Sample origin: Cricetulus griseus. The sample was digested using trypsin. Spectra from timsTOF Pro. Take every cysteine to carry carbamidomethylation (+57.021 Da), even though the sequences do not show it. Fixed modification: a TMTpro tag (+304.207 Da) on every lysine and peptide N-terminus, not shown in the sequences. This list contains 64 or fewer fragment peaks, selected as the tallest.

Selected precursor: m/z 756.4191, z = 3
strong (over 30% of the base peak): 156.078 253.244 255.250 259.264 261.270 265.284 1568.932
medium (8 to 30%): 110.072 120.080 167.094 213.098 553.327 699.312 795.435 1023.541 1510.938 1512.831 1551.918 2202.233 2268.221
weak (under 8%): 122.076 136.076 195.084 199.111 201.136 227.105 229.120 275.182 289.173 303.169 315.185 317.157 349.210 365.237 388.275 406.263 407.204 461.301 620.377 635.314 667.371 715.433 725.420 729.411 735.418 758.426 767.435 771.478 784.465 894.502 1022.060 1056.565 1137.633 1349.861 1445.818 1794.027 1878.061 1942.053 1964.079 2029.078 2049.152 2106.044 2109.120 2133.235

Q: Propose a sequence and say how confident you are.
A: TFNQVEIKPEM(+15.99)IGH
Conf.: high, 90%
Lower-ranked matches: TFNQVEIKP(+15.99)EMIGH, very low, 10%
Positional isomers that this scan does not fully resolve.

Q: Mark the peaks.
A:
| m/z | ion |
|---|---|
| 156.078 | y1 |
| 213.098 | y2 |
| 699.312 | y6 |
| 406.263 | b1 |
| 553.327 | b2 |
| 667.371 | b3 |
| 795.435 | b4 |
| 894.502 | b5 |
| 1023.541 | b6 |
| 1568.932 | b8 |
| 1942.053 | b11 |
| 635.314 | y6-CH4SO |
| 1551.918 | b8-NH3 |
| 1878.061 | b11-CH4SO |
| 767.435 | a4 |
| 110.072 | immonium H |
| 120.080 | immonium F |

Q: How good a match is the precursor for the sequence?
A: Theoretical m/z 756.4165; mass error +3.4 ppm.

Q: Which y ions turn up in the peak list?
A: y1, y2 and y6.

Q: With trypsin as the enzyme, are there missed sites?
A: The peptide contains none.

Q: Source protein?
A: 40S ribosomal protein S15 (Rps15, A0A8C2LFJ8), residues 106 to 119; the same sequence is also encoded elsewhere (other genes: 7).